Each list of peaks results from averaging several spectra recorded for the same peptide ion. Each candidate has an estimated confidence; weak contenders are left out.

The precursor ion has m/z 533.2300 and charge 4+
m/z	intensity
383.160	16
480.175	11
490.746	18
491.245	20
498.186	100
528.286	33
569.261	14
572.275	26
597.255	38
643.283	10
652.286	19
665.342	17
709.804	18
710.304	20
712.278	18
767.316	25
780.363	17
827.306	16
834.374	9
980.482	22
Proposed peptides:
1. HSSADVDDC[+57.0215]YSLDHPFHK (99%)
Molecular formula: C91H128N26O32S
Theoretical neutral mass: 2128.8909 Da
Share of listed intensity explained: 98%
Cleavages seen: 10 of 17
Stretches of unproven order: H1-A4, S11-L12, P15-K18
Annotation: 383.16 b4; 480.18 b5-H2O; 490.75 y8^2; 491.25 y8^2+i; 498.19 b5; 528.29 y4; 569.26 a6; 572.28 y9^2; 597.26 b6; 643.28 y10-H2O^2; 652.29 y10^2; 665.34 y5; 709.80 y11^2; 710.30 y11^2+i; 712.28 b7; 767.32 y12^2; 780.36 y6; 827.31 b8; 980.48 y8

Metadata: Species of origin: Zea mays. Fragmentation was carried out by CID.